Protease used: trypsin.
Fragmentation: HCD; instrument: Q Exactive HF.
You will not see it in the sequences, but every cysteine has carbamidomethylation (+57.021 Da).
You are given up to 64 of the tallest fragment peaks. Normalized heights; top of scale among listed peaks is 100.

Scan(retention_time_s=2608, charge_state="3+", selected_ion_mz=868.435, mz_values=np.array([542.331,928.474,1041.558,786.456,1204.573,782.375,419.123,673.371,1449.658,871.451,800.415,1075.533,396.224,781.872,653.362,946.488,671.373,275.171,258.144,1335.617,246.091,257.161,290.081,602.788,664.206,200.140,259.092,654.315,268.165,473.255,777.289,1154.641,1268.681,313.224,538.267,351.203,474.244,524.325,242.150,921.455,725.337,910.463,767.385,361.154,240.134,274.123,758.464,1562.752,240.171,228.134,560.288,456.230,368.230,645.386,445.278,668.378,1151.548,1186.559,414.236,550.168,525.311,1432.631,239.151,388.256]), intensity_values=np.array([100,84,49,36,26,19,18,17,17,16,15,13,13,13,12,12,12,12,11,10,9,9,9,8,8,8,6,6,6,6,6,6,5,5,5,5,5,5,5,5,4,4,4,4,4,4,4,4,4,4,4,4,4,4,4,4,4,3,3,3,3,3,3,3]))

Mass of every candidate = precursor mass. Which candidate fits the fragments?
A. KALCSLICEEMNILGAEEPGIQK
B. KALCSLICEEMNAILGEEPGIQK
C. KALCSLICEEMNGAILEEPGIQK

A

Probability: 99%
Identified fragments: b2 at 200.140; NI internal at 228.134; IQ internal at 242.150; MN internal at 246.091; y2-H2O at 257.161; y2-NH3 at 258.144; EE internal at 259.092; PGI internal at 268.165; LC internal at 274.123; y2 at 275.171; CE internal at 290.081; b3 at 313.224; LCS internal at 361.154; y3 at 388.256; PGIQ internal at 396.224; CEE internal at 419.123; y4 at 445.278; b4-NH3 at 456.230; b4 at 473.255; y5-NH3 at 525.311; b9^2 at 538.267; y5 at 542.331; CEEM internal at 550.168; b5 at 560.288; b10^2 at 602.788; y6-H2O at 653.362; y6 at 671.373; b6 at 673.371; b12^2 at 725.337; a7 at 758.464; b13^2 at 781.872; b13^2 13C at 782.375; b7 at 786.456; y7 at 800.415; y8 at 871.451; y9-H2O at 910.463; y9 at 928.474; b8 at 946.488; y10 at 1041.558; b9 at 1075.533; y11 at 1154.641; b10-H2O at 1186.559; b10 at 1204.573; y12 at 1268.681; b11 at 1335.617; b12-NH3 at 1432.631; b12 at 1449.658; b13 at 1562.752